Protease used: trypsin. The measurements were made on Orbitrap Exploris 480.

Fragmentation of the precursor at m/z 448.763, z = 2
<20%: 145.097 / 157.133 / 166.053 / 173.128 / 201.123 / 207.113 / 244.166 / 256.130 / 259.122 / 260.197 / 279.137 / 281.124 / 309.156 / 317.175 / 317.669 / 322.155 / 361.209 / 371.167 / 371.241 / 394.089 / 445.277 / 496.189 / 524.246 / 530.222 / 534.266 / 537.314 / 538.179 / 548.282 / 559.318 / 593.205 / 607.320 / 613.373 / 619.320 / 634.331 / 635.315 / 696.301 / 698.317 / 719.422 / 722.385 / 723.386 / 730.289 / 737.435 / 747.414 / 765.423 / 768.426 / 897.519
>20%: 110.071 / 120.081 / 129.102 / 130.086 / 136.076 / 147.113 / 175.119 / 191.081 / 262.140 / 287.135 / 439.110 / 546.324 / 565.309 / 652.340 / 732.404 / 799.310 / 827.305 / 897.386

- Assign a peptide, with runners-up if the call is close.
  KGEIHSLL, probability 98%

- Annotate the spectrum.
  652.340 b6, 110.071 immonium H, 565.309 b5, 635.315 b6-17, 737.435 a7, 634.331 b6-18, 537.314 a5, 317.669 b6-18^2, 548.282 b5-17, 768.426 y7, 747.414 b7-18, 765.423 b7

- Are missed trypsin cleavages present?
  Missed after K1; count 1.

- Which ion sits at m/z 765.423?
  The signal at m/z 765.423 corresponds to b7, namely the first 7 residues (KGEIHSL), charge 1+.

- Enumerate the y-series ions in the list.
  y7.